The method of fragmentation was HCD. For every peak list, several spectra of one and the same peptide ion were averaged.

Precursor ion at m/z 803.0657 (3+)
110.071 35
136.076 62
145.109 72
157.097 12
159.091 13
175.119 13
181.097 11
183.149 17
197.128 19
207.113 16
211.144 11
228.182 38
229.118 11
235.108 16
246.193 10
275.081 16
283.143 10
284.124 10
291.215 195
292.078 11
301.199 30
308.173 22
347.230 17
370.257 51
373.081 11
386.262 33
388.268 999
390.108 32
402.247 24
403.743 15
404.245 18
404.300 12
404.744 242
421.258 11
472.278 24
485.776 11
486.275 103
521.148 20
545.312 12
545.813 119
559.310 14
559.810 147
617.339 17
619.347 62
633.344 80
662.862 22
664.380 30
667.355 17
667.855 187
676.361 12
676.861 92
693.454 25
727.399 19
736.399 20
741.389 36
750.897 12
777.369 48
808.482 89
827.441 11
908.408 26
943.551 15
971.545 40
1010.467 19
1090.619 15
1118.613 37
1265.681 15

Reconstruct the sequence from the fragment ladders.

With m/z 803.0657 and charge 3+, the precursor has a neutral mass of 2406.175 Da.

y-ion series, C-terminus onward, starting at 19.018 (water plus a proton):
y1 291.215: +272.197 = K(+144.10)
y2 388.268: +97.053 = P
y4 617.339: +229.071 = a gap that fits D + N (order open)
y 777.369: +160.030 = a gap that fits C + G (order open)
y 908.408: +131.039 = M
From the end of the y ladder to the whole peptide (MH+): 1498.77 = a stretch of undetermined residues

Here is the b series, read from the N-terminus and starting from a proton (1.007):
b1 308.173: +307.166 = Y with the terminal +144.10
b2 421.258: +113.085 = L/I
b3 693.454: +272.196 = K(+144.10)
b4 808.482: +115.028 = D
b5 971.545: +163.063 = Y
b6 1118.613: +147.068 = F
b7 1265.681: +147.068 = F

Across the two ladders, b 1265.681 to the complement of y 908.408: 234.10 = a gap that fits A + Y, or F + S, or H + P (order open)

Combined: [iTRAQ4plex]-YLK[iTRAQ4plex]DYFF<gap 234.10>M<gap 160.030><gap 229.071>PK[iTRAQ4plex]. These steps give only the mass of each gap. Each L may be isoleucine.

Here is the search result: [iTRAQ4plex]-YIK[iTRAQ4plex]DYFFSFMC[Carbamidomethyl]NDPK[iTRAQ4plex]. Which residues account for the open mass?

234.10 Da is SF, whose residues add up to 234.100.
160.030 Da is C[Carbamidomethyl], whose residues add up to 160.031.
229.071 Da is ND, whose residues add up to 229.070.
Whole peptide: calculated 2406.175 Da, measured 2406.175.

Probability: 0.99
Peak identities: imm(Y) = 136.076 | whole tag = 145.109 | int(FS-CO) = 207.113 | int(FS) = 235.108 | int(C[Carbamidomethyl]N) = 275.081 | y1 = 291.215 | int(MC[Carbamidomethyl]) = 292.078 | b1 = 308.173 | b3 2+ = 347.230 | y2-H2O = 370.257 | y2 = 388.268 | int(C[Carbamidomethyl]ND) = 390.108 | b4 2+ = 404.744 | b2 = 421.258 | b5 2+ = 486.275 | int(MC[Carbamidomethyl]ND) = 521.148 | b6 2+ = 559.810 | y4 = 617.339 | b7 2+ = 633.344 | int(IK[iTRAQ4plex]DY) = 664.380 | b8-H2O 2+ = 667.855 | b8 2+ = 676.861 | b3 = 693.454 | b9-H2O 2+ = 741.389 | y5 = 777.369 | b4 = 808.482 | y6 = 908.408 | a5 = 943.551 | b5 = 971.545 | b13 2+ = 1010.467 | a6 = 1090.619 | b6 = 1118.613 | b7 = 1265.681